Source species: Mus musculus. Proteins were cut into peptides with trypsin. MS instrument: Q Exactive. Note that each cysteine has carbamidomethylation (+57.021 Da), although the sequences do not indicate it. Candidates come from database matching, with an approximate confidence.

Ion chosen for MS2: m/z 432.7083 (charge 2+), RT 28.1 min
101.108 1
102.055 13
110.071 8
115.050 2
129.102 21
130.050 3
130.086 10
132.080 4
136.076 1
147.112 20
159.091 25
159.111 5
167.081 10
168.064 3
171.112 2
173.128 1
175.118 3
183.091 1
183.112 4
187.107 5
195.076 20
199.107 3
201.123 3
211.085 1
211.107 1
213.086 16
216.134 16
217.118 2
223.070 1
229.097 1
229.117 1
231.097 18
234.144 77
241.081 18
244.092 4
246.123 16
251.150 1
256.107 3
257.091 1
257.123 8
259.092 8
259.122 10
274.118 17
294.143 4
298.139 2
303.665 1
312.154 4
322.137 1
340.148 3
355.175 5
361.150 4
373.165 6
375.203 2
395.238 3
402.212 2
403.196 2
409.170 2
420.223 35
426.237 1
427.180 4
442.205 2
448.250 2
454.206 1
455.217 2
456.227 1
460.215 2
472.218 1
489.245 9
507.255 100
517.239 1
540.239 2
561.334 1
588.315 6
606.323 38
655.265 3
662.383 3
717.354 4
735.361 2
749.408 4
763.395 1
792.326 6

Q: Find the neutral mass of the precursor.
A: 863.402 Da, found by subtracting 1.00728 from the m/z and multiplying the difference by 2.

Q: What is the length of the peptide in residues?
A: A total of 7 residues.

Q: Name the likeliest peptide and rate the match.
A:
- EEVSWSK: 0.99

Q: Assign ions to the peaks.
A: {"101.108": "immonium K", "102.055": "a1", "129.102": "y1-H2O", "130.086": "y1-NH3", "147.112": "y1", "159.091": "immonium W", "159.111": "internal VS-CO", "187.107": "internal VS", "211.107": "internal EV-H2O", "216.134": "y2-H2O", "217.118": "y2-NH3", "229.117": "internal EV", "231.097": "a2", "234.144": "y2", "241.081": "b2-H2O", "246.123": "internal SW-CO", "256.107": "internal SW-H2O", "259.092": "b2", "274.118": "internal SW", "303.665": "y5²⁺", "340.148": "b3-H2O", "361.150": "internal SWS", "402.212": "y3-H2O", "403.196": "y3-NH3", "420.223": "y3", "427.180": "b4-H2O", "460.215": "internal VSWS", "489.245": "y4-H2O", "507.255": "y4", "588.315": "y5-H2O", "606.323": "y5", "717.354": "y6-H2O", "735.361": "y6"}
Likely also present: ISTISSVR (2+), giving y1 175.118, b2 201.123, y4 448.250, y5 561.334, y6 662.383, y7 749.408